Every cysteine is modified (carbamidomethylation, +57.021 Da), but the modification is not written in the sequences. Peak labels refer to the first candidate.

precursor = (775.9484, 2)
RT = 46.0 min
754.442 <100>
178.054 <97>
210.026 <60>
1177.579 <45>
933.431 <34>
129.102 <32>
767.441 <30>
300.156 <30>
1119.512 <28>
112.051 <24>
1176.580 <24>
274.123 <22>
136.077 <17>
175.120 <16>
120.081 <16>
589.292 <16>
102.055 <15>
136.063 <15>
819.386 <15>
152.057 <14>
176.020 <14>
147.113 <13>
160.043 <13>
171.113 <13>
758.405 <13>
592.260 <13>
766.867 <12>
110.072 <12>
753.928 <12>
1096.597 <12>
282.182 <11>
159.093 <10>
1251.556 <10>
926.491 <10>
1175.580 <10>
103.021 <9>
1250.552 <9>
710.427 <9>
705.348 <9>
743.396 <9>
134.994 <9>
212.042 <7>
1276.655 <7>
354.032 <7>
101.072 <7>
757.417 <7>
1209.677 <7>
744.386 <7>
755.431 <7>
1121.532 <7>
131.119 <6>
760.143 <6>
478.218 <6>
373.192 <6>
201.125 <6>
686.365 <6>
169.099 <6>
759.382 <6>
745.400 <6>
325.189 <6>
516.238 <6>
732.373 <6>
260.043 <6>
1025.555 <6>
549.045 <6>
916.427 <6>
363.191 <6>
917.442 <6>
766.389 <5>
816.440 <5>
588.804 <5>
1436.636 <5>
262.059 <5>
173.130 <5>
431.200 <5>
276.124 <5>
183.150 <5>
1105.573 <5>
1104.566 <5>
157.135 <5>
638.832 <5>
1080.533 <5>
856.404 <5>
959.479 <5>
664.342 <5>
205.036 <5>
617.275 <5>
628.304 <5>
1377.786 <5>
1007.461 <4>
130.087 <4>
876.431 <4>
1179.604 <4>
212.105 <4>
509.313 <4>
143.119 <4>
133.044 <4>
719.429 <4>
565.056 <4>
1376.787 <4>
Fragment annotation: precursor-NH3²⁺ at 767.441 | y1 at 175.120 | y10-NH3 at 1096.597 | y8-NH3 at 926.491 | immonium Q at 101.072 | y11-NH3 at 1209.677 | y6 at 686.365 | b3 at 325.189 | y9-NH3 at 1025.555 | b13 M+1 at 1377.786 | b2 at 212.105 | b5 at 509.313 | b13 at 1376.787
Proposed peptide: [+43.0058]-APIIAVTRNPQTAR, 0.30; or other, 0.70
Precursor neutral mass: 1549.882 Da

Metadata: Organism of origin: Homo sapiens. The sample: genotype: wild type. The protease here was trypsin. Source instrument: Orbitrap Exploris 480.